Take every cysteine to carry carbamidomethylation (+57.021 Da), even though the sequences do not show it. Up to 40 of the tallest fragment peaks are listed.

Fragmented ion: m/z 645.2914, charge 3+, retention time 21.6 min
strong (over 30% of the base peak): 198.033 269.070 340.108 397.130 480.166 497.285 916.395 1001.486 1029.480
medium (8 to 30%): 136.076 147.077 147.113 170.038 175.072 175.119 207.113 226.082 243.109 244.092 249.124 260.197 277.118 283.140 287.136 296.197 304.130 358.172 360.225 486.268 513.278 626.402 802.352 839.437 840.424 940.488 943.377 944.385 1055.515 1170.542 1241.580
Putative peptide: SSFENQAN(deam)N(deam)TDNIHNVK (90%)
Mods: deamidation on N8 and deamidation on N9
Precursor mass error: +3.8 ppm
Matched intensity: 22%
Measured neutral mass: 1932.852 Da
Residues whose order the peaks leave open: F3-Q6, D11-I13, N15-V16
Peak identities:
147.08	a2
147.11	y1
175.07	b2
304.13	b3-H2O
360.23	y3
497.29	y4
839.44	y7
940.49	y8
1055.52	y9
1170.54	y10
1241.58	y11

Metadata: The sample was digested using trypsin. Instrument of acquisition: Q Exactive.